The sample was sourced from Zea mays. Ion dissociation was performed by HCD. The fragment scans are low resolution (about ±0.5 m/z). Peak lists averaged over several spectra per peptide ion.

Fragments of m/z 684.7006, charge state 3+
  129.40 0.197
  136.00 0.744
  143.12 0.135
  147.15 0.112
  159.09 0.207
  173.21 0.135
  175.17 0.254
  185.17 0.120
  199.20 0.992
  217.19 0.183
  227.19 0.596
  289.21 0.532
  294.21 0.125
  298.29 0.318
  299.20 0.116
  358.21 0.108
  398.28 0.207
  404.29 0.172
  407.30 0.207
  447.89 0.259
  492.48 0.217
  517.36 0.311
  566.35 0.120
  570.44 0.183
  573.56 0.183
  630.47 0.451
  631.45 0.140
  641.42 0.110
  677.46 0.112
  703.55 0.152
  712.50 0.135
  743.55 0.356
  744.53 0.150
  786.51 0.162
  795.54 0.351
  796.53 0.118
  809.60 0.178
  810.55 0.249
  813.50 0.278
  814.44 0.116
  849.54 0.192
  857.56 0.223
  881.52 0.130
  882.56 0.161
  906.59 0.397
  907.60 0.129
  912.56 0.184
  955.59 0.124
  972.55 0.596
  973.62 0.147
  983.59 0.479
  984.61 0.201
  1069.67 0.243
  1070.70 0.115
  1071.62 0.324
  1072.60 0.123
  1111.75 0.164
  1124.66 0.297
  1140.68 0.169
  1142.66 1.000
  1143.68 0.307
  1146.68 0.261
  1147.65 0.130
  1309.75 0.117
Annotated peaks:
m/z 175.17: y1
m/z 289.21: y2
m/z 398.28: b3
m/z 404.29: y3
m/z 407.30: b7^2
m/z 447.89: b8-H2O^2
m/z 492.48: b9^2
m/z 517.36: y4
m/z 630.47: y5
m/z 631.45: y5 isotope
m/z 641.42: b5
m/z 712.50: b6
m/z 743.55: y6
m/z 744.53: y6 isotope
m/z 795.54: b7-H2O
m/z 796.53: b7-H2O isotope
m/z 813.50: b7
m/z 814.44: b7 isotope
m/z 882.56: b15^2
m/z 906.59: y7
m/z 907.60: y7 isotope
m/z 912.56: b8
m/z 983.59: b9
m/z 984.61: b9 isotope
m/z 1069.67: y8
m/z 1070.70: y8 isotope
m/z 1140.68: y9
m/z 1146.68: b10
m/z 1147.65: b10 isotope
m/z 1309.75: b11
Best hit: RLQNEATVAYYLLLDNR 99%
Formula: C91H146N26O28
Calculated mass: 2051.0800 Da
Stretches of unproven order: R1-Q3, N4-E5